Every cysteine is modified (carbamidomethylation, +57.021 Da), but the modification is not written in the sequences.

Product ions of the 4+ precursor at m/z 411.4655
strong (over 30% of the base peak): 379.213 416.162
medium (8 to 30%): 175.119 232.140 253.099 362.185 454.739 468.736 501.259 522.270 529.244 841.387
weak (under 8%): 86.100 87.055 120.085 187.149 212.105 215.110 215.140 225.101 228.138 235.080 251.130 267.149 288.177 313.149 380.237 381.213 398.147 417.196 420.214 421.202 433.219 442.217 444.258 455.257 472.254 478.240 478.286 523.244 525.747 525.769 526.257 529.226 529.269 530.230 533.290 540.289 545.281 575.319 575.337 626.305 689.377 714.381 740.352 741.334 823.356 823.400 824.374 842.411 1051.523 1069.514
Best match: DHYIPNTLNPVFGR (confidence 99%)
Mods: none; Chemical formula: C75H111N21O21; Calculated monoisotopic mass: 1641.8263 Da; Error: +4.0 ppm; Explained intensity: 67%; Bonds covered: 12 of 13; From protein: Myoferlin (MYOF, Q9NZM1); Position in protein: 1591-1604; Precursor neutral mass: 1641.833 Da
Assignments: 175.119 y1 | 232.140 y2 | 379.213 y3 | 478.286 y4 | 575.337 y5 | 288.177 y5 2+ | 689.377 y6 | 253.099 b2 | 416.162 b3 | 529.244 b4 | 626.305 b5 | 740.352 b6 | 841.387 b7 | 421.202 b7 2+ | 215.110 y2-NH3 | 362.185 y3-NH3 | 235.080 b2-H2O | 398.147 b3-H2O | 824.374 b7-NH3 | 468.736 b8-H2O 2+ | 525.747 b9-H2O 2+ | 526.257 b9-NH3 2+ | 225.101 a2 | 212.105 internal PN | 215.140 internal TL | 228.138 internal LN | 86.100 imm. L/I | 87.055 imm. N | 120.085 imm. F

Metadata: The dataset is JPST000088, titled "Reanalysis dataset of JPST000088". Sample species: Homo sapiens. Digestion protease: trypsin. Instrument of acquisition: TripleTOF 5600.